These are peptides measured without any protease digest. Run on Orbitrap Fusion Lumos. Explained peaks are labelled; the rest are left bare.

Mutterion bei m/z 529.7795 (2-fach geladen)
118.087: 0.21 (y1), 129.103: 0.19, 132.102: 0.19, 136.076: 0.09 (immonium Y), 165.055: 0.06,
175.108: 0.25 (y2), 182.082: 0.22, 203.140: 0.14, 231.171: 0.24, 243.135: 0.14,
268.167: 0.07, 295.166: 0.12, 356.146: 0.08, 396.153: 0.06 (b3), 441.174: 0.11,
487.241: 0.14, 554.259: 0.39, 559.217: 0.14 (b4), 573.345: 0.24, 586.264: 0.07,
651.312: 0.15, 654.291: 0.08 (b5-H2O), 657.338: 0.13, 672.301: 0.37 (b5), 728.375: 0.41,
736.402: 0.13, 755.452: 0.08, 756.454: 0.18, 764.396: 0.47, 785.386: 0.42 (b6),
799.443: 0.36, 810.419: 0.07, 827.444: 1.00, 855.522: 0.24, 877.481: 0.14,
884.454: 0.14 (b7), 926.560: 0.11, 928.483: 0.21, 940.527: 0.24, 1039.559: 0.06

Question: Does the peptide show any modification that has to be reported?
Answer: No.

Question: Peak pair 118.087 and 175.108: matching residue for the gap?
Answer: The step is 57.021; glycine (G) has residue mass 57.021 and matches it.

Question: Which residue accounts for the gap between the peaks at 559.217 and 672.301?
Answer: gap=113.084; residue=leucine or isoleucine (L/I); residue mass=113.084

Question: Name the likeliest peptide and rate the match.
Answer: EEHYLIVGV
Conf.: 0.95
Likely interfering peptide: STDHIPILY, charge 2, m/z 529.78; its peaks: 182.082 [y1], 295.166 [y2], 441.174 [b4], 554.259 [b5], 651.312 [b6], 755.452 [y6], 764.396 [b7], 877.481 [b8]